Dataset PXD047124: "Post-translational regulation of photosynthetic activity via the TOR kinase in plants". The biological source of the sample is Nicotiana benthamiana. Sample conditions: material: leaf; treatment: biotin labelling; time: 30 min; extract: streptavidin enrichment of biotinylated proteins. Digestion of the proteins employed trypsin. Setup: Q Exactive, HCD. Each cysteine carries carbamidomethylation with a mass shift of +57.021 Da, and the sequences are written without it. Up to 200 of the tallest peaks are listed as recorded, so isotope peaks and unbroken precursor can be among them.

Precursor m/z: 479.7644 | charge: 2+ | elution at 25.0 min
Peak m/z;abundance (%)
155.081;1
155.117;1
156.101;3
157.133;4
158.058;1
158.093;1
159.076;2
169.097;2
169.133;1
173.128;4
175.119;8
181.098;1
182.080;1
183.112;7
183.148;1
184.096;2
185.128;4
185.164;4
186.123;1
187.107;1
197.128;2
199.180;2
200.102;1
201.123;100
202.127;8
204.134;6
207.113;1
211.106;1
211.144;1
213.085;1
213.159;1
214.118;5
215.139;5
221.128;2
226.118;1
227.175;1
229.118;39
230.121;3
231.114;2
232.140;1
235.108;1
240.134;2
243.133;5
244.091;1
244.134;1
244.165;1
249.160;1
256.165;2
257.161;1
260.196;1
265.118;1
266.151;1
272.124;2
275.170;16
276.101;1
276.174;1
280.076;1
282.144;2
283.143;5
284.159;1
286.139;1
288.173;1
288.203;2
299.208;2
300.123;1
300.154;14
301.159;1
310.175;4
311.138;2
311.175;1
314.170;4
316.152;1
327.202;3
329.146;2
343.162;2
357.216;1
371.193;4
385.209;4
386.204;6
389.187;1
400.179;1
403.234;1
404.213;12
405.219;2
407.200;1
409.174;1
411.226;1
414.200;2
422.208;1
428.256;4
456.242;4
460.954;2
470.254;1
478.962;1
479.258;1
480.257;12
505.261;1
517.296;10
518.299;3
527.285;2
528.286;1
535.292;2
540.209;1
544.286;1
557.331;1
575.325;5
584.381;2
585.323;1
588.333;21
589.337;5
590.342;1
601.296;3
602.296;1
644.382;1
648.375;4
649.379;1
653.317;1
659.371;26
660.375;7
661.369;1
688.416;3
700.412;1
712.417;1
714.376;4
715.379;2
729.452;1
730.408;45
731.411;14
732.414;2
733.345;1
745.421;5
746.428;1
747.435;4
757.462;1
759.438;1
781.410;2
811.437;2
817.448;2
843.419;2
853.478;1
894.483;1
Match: DLAAAIEAGK (99%)
Modifications: none | Formula: C41H71N11O15 | Calculated monoisotopic mass: 957.5131 Da | Precursor mass error: +1.2 ppm | Share of listed intensity explained: 66% | Bonds covered: 7 of 9 | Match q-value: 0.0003 | Order not fixed by the main ion series: D1-L2, G9-K10
Marked peaks: 157.133 -> int. LA-CO, 185.128 -> int. LA, 186.123 -> y2-H2O, 187.107 -> y2-NH3, 201.123 -> a2, 202.127 -> a2 M+1, 204.134 -> y2, 211.106 -> b2-H2O, 214.118 -> int. AAA, 215.139 -> int. IE-CO, 229.118 -> b2, 230.121 -> b2 M+1, 243.133 -> int. IE, 244.134 -> int. IE M+1, 256.165 -> int. LAA, 257.161 -> y3-H2O, 275.170 -> y3, 276.174 -> y3 M+1, 282.144 -> b3-H2O, 300.154 -> b3, 301.159 -> b3 M+1, 314.170 -> int. AIE, 327.202 -> int. LAAA, 371.193 -> b4, 385.209 -> int. AAIE, 386.204 -> y4-H2O, 404.213 -> y4, 405.219 -> y4 M+1, 517.296 -> y5, 518.299 -> y5 M+1, 588.333 -> y6, 589.337 -> y6 M+1, 590.342 -> y6 M+2, 659.371 -> y7, 660.375 -> y7 M+1, 730.408 -> y8, 731.411 -> y8 M+1, 732.414 -> y8 M+2